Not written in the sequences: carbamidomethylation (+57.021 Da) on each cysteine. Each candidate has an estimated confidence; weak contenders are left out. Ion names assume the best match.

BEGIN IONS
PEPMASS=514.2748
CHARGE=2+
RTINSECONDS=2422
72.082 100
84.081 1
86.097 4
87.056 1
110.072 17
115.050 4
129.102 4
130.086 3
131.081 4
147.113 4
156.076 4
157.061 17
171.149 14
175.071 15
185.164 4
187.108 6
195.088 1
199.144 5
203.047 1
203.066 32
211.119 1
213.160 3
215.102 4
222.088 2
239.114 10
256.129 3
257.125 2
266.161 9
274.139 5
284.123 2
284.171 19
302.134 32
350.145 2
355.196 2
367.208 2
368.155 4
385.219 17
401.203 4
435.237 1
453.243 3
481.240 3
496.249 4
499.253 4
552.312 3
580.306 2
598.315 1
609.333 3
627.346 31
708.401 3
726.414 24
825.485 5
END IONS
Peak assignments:
147.113  y1 +K
284.171  y2 +H
385.219  y3 +T
627.346  y5 +IE
726.414  y6 +V
825.485  y7 +V
203.066  b2 +SD
302.134  b3 +V
401.203  b4 +V
129.102  y1-H2O
130.086  y1-NH3
266.161  y2-H2O
367.208  y3-H2O
496.249  y4-H2O
609.333  y5-H2O
708.401  y6-H2O
355.196  y6-NH3(2+)
284.123  b3-H2O
175.071  a2
274.139  a3
171.149  VV-CO internal
185.164  VI-CO internal
187.108  DV-CO internal
199.144  VV internal
211.119  TH-CO internal
213.160  VI internal
215.102  DV internal
239.114  TH internal
350.145  ETH-H2O internal
368.155  ETH internal
481.240  IETH internal
72.082  V immonium
84.081  K-NH3 immonium
86.097  L/I immonium
110.072  H immonium
Shortlist: {"SDVVIETHK": "99%"}
PTMs: none; Precursor error: +0.5 ppm; Intensity explained: 88%; Measured neutral mass: 1026.535 Da; Residues the ladder does not order: S1-D2, I5-E6

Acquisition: Sample origin: Glycine max. Experimental condition: material: leaf; setting: growth chamber, vermiculite; time: 28 days after planting. Digestion was done with trypsin. The measurements were made on Q Exactive HF.